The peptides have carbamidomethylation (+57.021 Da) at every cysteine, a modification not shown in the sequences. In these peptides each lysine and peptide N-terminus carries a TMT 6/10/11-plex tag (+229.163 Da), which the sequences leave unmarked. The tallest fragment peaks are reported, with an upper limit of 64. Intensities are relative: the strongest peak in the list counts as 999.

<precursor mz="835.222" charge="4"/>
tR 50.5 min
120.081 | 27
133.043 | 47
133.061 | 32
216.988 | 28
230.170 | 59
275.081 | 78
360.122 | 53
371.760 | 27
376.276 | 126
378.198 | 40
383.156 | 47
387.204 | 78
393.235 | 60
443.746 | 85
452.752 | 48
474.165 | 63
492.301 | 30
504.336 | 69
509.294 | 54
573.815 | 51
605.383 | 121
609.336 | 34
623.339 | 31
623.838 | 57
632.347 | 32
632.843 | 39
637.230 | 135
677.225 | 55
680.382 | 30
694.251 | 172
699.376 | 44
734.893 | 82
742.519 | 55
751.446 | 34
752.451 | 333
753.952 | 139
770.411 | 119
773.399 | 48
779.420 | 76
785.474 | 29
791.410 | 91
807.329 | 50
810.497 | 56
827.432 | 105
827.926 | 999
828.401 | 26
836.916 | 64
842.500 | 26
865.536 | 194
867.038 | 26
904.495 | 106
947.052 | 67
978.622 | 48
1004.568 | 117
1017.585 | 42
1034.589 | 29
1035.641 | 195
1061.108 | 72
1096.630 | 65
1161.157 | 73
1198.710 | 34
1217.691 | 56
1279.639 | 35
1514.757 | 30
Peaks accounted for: 742.52: y4, 371.76: y4++, 753.95: y11++, 810.50: y12++ +L, 867.04: y13++ +I, 947.05: y14++ +C, 1004.57: y15++ +D, 1061.11: y16++ +L, 1096.63: y17++ +A, 1161.16: y18++ +E, 1217.69: y19++ +L, 791.41: b7, 904.50: b8 +L, 1017.59: b9 +L, 773.40: b7-H2O, 133.04: imm(C(cam)), 230.17: whole tag
Call: GSASGTTLLEALDCILPPTRPTDKPLR [probable, 90%]
Modifications: only the fixed ones | Theoretical neutral mass: 3336.8481 Da | Matched intensity: 21% | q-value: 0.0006 | Observed mass: 3336.859 Da | Cleavage: one end was not made by the enzyme | Residues whose order the peaks leave open: G1-T7, P17-D23, K24-R27

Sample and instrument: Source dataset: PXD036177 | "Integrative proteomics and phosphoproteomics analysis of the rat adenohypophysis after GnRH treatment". This one is from Rattus norvegicus. Sample conditions: material: adenohypophysis; multiplexed conditions: negative control and GnRH (gonadorelin) treated. Enzymatic digestion was performed using trypsin. The fragmentation method was HCD, and the measurements were made on Q Exactive HF.